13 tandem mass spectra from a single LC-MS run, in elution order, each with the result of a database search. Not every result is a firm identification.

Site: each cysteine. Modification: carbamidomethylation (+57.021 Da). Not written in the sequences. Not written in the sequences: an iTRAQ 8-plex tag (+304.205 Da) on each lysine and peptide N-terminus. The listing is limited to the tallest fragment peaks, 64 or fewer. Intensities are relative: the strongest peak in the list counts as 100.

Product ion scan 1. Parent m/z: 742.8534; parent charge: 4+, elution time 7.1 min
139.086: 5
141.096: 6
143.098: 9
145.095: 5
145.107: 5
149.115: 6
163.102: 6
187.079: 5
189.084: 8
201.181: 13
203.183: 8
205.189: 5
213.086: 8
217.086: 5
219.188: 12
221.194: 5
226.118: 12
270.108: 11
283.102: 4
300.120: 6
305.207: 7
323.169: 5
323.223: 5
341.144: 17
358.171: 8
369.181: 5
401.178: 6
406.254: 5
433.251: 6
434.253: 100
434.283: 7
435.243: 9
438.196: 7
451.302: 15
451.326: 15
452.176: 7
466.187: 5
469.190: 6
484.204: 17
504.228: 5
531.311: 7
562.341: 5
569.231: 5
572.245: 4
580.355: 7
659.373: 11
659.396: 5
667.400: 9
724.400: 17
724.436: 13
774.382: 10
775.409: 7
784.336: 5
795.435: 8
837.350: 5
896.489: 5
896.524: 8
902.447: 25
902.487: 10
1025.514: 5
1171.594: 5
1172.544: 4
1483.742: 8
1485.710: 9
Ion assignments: 451.326 (y1), 580.355 (y2), 667.400 (y3), 724.400 (y4), 795.435 (y5), 896.489 (y6), 434.253 (b1), 531.311 (b2), 659.373 (b3), 774.382 (b4), 902.447 (b5), 434.283 (y1-17), 562.341 (y2-18), 406.254 (a1), 270.108 (internal PDG), 341.144 (internal PQD), 401.178 (internal NNAT), 484.204 (internal PDGVD)
Best match: EPQDQPDGVDANNATSETAGSEK (0.90)

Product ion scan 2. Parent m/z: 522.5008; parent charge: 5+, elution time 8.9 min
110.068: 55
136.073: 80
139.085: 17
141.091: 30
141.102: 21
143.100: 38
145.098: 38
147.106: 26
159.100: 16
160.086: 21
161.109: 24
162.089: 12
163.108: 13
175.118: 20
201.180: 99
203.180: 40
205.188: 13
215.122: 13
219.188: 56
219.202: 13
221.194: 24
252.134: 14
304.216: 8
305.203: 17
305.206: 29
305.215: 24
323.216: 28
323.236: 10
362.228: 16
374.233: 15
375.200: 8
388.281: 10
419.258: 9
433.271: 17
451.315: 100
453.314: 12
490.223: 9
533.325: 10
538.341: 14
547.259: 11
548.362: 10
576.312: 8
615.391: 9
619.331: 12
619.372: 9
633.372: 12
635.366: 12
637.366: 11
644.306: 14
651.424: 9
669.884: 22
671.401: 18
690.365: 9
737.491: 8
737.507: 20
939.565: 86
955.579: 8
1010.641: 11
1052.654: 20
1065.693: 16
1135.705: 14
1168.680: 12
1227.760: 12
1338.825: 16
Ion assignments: 451.315 (y1), 671.401 (y3), 737.507 (b1), 939.565 (b3), 1052.654 (b4), 669.884 (b7^2+), 136.073 (Imm-Y)
Best match: KSDITGQPATATTGGYK (0.90)

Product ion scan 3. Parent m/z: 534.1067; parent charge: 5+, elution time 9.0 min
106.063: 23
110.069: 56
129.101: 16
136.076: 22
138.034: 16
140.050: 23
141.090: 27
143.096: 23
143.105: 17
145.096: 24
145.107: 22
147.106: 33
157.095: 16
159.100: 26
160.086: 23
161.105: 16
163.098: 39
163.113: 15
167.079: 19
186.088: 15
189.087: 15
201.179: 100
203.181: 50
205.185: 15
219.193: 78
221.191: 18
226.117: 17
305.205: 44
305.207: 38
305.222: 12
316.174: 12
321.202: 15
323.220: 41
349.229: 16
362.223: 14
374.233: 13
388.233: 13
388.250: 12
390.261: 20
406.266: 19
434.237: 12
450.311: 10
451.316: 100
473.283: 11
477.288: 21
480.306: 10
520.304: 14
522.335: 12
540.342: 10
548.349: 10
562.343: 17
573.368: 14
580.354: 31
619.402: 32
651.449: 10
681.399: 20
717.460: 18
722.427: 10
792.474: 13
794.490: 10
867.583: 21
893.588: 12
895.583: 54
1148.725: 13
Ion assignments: 451.316 (y1), 580.354 (y2), 681.399 (y3), 794.490 (y4), 406.266 (b1), 895.583 (b3), 540.342 (b5^2+), 562.343 (y2-18), 867.583 (a3)
Best match: TGKPSSTSSGSSSILTEK (0.90)

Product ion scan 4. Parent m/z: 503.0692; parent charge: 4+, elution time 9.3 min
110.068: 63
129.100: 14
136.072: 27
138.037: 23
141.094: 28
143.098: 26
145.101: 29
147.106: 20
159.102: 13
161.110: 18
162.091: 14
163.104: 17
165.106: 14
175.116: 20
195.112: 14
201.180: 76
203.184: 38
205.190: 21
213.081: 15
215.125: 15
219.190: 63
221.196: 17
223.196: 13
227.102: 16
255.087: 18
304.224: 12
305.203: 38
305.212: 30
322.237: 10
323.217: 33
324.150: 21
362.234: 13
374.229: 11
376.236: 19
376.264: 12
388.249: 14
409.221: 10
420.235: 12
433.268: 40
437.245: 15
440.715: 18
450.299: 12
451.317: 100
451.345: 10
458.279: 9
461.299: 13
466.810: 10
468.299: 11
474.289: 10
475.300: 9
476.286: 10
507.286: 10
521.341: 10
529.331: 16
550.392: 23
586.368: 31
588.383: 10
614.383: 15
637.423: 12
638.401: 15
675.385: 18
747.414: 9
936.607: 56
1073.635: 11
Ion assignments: 451.317 (y1), 550.392 (y2), 637.423 (y3), 1073.635 (y7), 433.268 (b1), 936.607 (b3), 305.212 (tag ion)
Best match: QAKPPELSVK (0.99)

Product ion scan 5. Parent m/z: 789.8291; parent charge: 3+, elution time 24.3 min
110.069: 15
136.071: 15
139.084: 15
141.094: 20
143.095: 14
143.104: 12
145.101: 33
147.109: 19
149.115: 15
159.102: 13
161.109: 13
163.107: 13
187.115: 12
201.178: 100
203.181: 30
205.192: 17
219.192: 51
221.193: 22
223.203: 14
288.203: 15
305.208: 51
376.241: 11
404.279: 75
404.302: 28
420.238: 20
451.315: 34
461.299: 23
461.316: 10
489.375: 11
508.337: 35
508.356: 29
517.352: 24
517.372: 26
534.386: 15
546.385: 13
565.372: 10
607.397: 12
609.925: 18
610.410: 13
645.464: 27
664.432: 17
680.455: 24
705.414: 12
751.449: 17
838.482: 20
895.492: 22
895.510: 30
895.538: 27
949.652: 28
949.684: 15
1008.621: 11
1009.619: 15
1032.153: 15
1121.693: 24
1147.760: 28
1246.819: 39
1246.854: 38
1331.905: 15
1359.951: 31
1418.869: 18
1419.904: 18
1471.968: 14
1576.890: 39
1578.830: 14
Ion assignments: 451.315 (y1), 508.337 (y2), 607.397 (y3), 664.432 (y4), 751.449 (y5), 376.241 (y5^2+), 838.482 (y6), 895.510 (y7), 1121.693 (y9), 1418.869 (y12), 404.279 (b1), 517.372 (b2), 949.652 (b3), 1147.760 (b5), 1246.819 (b6), 680.455 (b7^2+), 565.372 (b5-18^2+), 489.375 (a2)
Best match: VIKPTVLIGSSGVGK (0.99)

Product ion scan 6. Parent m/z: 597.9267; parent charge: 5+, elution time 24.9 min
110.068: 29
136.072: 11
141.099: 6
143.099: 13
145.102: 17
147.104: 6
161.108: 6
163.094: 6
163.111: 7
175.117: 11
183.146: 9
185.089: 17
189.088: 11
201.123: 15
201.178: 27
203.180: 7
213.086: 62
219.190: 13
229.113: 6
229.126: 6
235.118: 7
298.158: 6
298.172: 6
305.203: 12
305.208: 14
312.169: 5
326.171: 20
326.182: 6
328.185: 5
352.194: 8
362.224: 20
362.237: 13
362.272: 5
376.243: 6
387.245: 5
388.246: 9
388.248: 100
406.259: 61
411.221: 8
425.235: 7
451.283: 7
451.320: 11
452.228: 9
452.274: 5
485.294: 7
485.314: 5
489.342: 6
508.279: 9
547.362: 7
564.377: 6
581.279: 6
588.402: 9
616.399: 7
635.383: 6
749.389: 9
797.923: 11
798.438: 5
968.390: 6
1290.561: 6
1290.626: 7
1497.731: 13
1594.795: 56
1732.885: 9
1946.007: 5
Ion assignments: 175.117 (y1), 452.228 (y3), 581.279 (y4), 968.390 (y7), 1497.731 (y9), 749.389 (y9^2+), 1594.795 (y10), 1946.007 (y13), 406.259 (b1), 616.399 (b3), 485.294 (b2-18), 588.402 (a3), 326.171 (internal LPD), 328.185 (internal DIV)
Best match: TPLPDIVTIHPPKEEEEYNR (0.90)

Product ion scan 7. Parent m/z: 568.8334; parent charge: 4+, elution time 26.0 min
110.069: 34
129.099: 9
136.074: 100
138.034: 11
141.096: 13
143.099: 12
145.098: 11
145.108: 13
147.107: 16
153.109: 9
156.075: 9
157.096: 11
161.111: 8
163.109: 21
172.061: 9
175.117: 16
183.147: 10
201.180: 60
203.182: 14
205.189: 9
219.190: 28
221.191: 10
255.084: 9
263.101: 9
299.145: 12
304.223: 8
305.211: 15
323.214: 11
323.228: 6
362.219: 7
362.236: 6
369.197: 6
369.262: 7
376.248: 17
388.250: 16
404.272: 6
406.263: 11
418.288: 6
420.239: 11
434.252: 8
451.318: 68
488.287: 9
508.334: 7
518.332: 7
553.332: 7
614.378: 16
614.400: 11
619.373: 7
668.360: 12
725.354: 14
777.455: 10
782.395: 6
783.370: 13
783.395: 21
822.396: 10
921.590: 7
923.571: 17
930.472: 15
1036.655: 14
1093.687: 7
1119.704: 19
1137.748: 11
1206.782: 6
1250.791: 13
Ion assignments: 156.075 (y1), 725.354 (y6), 822.396 (y7), 369.262 (b1^2+), 923.571 (b3), 1036.655 (b4), 1250.791 (b6), 1119.704 (b5-18), 110.069 (Imm-H), 305.211 (tag ion)
Best match: KGELTIISPPLEETH (0.90)

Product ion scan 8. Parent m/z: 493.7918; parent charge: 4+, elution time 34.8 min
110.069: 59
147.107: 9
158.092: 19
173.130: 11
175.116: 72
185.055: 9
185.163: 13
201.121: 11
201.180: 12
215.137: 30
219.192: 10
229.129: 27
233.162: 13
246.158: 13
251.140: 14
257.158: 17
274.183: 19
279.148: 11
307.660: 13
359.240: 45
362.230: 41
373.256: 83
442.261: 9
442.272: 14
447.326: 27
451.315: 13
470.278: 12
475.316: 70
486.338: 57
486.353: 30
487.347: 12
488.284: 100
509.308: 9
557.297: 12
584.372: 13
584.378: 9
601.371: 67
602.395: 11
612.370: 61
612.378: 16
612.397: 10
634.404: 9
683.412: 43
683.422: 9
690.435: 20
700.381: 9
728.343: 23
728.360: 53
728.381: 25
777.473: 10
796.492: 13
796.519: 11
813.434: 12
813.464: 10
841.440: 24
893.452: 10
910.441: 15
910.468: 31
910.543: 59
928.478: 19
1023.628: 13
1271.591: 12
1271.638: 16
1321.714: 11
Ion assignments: 175.116 (y1), 274.183 (y2), 373.256 (y3), 486.338 (y4), 690.435 (y6), 777.473 (y7), 362.230 (b1), 475.316 (b2), 612.378 (b3), 683.412 (b4), 796.492 (b5), 910.543 (b6), 1023.628 (b7), 158.092 (y1-17), 257.158 (y2-17), 1321.714 (b11-18), 447.326 (a2), 584.378 (a3), 110.069 (Imm-H)
Best match: GLHAINLGDSGFIVVR (0.99)

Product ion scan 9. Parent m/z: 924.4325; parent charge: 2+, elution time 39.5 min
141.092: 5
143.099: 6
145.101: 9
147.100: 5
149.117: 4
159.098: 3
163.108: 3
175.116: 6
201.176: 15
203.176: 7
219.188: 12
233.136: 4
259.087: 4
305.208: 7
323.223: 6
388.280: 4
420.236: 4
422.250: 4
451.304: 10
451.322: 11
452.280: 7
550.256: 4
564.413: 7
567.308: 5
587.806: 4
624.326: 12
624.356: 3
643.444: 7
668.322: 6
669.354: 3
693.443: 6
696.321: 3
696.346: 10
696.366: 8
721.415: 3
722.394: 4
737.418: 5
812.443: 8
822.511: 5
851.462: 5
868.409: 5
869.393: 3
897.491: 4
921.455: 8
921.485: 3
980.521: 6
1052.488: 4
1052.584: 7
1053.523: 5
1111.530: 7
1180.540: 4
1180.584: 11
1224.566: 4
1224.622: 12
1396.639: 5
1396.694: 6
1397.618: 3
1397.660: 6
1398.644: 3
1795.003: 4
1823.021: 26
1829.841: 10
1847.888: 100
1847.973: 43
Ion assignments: 175.116 (y1), 668.322 (y5), 868.409 (y7), 1224.566 (y10), 1396.639 (y12), 452.280 (b1), 624.326 (b3), 737.418 (b4), 851.462 (b5), 1180.584 (b8), 1847.888 (precursor)
Best match: FGDLNEAETNMFR (0.90)

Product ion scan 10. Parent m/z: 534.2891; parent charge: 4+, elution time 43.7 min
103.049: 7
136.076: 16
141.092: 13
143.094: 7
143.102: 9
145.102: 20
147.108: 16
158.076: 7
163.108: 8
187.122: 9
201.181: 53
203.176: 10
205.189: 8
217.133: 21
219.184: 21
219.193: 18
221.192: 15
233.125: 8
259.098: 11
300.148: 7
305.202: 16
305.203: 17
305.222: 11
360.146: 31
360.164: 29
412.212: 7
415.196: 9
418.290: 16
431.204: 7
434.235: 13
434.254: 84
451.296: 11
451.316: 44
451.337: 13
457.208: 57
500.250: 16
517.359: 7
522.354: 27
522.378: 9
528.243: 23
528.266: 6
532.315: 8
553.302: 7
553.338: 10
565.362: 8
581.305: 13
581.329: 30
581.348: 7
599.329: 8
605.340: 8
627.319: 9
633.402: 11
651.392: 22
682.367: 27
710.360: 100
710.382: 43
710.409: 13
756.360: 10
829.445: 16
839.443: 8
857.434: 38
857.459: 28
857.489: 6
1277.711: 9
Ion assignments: 451.316 (y1), 522.354 (y2), 651.392 (y3), 1277.711 (y9), 434.254 (b1), 581.329 (b2), 710.360 (b3), 857.434 (b4), 553.338 (a2), 682.367 (a3), 457.208 (internal PPFD), 528.243 (internal PPFDA)
Best match: EFEFPPFDAVEAK (0.99)

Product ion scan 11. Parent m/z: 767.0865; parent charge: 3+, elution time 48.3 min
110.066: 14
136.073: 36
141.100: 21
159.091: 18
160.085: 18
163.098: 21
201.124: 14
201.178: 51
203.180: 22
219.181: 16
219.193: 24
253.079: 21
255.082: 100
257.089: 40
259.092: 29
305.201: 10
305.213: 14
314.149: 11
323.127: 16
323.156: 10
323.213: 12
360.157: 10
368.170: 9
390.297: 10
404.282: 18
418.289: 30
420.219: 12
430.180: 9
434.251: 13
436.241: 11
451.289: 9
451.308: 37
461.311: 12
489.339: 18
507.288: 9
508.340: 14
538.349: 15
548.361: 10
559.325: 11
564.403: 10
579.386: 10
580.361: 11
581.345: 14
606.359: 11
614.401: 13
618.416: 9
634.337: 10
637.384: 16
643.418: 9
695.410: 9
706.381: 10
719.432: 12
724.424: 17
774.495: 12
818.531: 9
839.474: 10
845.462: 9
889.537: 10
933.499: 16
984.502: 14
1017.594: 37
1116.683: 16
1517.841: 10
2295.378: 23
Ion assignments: 538.349 (y2), 305.201 (y3^2+), 634.337 (y10^2+), 418.289 (b1), 390.297 (a1), 305.213 (tag ion)
Best match: LTERDLSTQAAEAASK (0.60) / VAPGYCEGIRVREGK (0.10)
The evidence is split between these peptides.

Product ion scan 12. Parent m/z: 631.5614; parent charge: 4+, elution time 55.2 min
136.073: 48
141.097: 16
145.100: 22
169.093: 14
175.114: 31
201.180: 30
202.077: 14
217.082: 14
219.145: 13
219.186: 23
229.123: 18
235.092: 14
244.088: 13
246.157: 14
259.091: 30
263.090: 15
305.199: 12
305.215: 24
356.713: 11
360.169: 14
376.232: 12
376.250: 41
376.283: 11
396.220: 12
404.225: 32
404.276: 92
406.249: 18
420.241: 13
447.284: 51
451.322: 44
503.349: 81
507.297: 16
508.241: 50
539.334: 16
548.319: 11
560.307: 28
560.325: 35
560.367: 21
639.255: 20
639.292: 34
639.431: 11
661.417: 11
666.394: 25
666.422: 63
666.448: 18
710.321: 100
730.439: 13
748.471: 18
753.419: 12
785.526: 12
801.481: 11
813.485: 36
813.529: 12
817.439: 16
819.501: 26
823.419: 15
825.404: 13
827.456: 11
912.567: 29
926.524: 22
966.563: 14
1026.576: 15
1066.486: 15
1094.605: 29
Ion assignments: 246.157 (y2), 508.241 (y4), 639.292 (y5), 710.321 (y6), 1066.486 (y9), 404.276 (b1), 503.349 (b2), 666.422 (b3), 813.485 (b4), 912.567 (b5), 1026.576 (b6), 360.169 (y3-17), 376.283 (a1), 136.073 (Imm-Y), 305.215 (tag ion)
Best match: VVYFVNSGSEANELAMMMAR (0.99)

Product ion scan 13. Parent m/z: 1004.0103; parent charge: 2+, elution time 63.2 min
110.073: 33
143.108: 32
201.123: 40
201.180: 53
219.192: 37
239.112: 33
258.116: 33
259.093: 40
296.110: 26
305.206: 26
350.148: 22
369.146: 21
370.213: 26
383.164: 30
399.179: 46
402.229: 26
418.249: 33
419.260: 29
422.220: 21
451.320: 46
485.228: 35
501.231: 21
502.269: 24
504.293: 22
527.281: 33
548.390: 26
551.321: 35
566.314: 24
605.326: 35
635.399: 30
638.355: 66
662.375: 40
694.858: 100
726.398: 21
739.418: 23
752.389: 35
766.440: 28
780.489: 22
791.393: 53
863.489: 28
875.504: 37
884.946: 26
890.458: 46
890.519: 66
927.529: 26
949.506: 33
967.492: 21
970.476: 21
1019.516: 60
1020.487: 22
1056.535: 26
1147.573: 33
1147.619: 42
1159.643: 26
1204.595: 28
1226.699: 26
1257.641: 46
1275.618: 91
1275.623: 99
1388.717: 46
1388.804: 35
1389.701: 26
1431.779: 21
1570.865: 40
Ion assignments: 419.260 (b1), 605.326 (b2), 791.393 (b4), 890.458 (b5), 1019.516 (b6), 1147.573 (b7), 1275.623 (b8), 1388.717 (b9), 1257.641 (b8-18)
Best match: NWGEVEQQLLSLISS (0.95)

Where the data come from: The origin of the sample is Arachis hypogaea. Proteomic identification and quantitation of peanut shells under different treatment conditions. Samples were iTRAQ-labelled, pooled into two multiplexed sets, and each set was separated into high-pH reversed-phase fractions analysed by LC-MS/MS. The sample: run type: fraction series; material: shell; extract: high-pH reversed-phase peptide fraction; itraq channels: mixed treatment conditions. Enzyme used for proteolysis: trypsin. Tandem mass spectra were obtained on TripleTOF 5600.